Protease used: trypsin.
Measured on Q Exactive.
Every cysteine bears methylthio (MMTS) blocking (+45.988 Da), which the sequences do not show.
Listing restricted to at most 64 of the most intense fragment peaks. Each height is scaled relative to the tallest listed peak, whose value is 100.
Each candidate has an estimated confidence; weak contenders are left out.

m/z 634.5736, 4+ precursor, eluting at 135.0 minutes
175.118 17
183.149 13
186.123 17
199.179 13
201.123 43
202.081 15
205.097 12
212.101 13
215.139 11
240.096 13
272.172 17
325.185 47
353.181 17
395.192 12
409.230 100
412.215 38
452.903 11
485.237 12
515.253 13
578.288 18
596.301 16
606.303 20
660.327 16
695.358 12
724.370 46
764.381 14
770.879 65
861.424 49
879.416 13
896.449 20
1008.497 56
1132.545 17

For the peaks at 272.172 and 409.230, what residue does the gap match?
Measured gap 137.058 versus residue mass 137.059: a match to histidine (H).

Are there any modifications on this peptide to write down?
No modifications to list.

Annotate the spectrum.
409.230 (y(3)) | 770.879 (y(13) 2+) | 1008.497 (y(8)) | 861.424 (y(7)) | 325.185 (b(3)) | 724.370 (y(6)) | 201.123 (int(IS)) | 412.215 (b(4)) | 896.449 (b(9)) | 606.303 (y(5)-NH3) | 578.288 (b(6)-H2O) | 1132.545 (b(21) 2+) | 272.172 (y(2)) | 175.118 (y(1)) | 660.327 (y(11)-NH3 2+) | 596.301 (b(6)) | 202.081 (int(SN)) | 764.381 (b(8)-H2O) | 212.101 (b(2)) | 879.416 (b(9)-NH3) | 485.237 (int(PSVSN)) | 395.192 (b(4)-NH3) | 205.097 (int(GF))

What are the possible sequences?
1. NPISPSVSNVGFQSIFHTVDHPR - 95%
2. PNISPSVSNVGFQSIFHTVDHPR - 5%
The peaks leave doubt about the order of one residue pair.